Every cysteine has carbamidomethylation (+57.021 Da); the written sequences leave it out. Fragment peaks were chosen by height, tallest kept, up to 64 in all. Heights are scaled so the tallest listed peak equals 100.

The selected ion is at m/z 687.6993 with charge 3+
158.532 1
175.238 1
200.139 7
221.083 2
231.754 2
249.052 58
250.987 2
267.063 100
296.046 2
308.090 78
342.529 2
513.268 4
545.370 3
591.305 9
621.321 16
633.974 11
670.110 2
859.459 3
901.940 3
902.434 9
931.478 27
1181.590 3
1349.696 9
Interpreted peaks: 591.305 = y(10)(2+), 1349.696 = y(12), 931.478 = y(17)(2+), 621.321 = y(17)(3+), 200.139 = b(2)
Candidate: AKPAESKPAPPEPEEEVKK (weak, 60%)
Observed mass: 2060.076 Da

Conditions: Sample conditions: organism: Ixodes scapularis; material: saliva. The proteins underwent trypsin digestion. Spectra were acquired on Q Exactive.